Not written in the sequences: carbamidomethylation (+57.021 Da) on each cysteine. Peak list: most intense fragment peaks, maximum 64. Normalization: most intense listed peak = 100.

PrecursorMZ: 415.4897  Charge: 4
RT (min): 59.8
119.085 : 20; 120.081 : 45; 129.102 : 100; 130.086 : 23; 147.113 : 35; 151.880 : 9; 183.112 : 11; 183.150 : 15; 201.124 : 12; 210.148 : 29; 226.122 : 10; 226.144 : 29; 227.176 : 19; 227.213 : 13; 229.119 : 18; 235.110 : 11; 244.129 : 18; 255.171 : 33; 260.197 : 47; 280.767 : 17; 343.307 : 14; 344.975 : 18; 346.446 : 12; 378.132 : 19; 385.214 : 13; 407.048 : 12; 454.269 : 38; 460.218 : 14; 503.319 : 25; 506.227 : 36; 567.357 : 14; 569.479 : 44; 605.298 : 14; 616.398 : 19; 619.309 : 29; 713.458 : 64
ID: IKDFDVLDPLKDLK - fairly confident, 90%
Elemental formula: C77H127N17O23
Theoretical neutral mass: 1657.9291 Da
Precursor mass error: +0.4 ppm
Intensity explained: 55%
Bonds covered: 6 of 13
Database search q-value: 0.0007
Protein: U2A'/phosphoprotein 32 family A C-terminal domain-containing protein (RRG08_061128, A0AAE0XE34)
Organism: Elysia crispata
What each peak is:
120.081,imm. F
129.102,y(1)-H2O
130.086,y(1)-NH3
147.113,y(1)
244.129,b(4)-NH3++
260.197,y(2)
378.132,int DFD
454.269,int DPLK
503.319,y(4)
506.227,int KDFD
616.398,y(5)
619.309,b(5)
713.458,y(6)

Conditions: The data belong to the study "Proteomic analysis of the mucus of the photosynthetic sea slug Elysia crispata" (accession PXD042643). The sample was obtained from Elysia crispata. Mucus extracted in Tris/urea/SDS buffer, reduced, alkylated, acetone-precipitated; SDS-PAGE, in-gel trypsin digestion; nanoLC (EASY-Spray C18, 120 min gradient) on Q Exactive Orbitrap MS/MS. Sample conditions: material: mucus; time: adult. Digestion of the proteins employed trypsin. Setup: Q Exactive, HCD.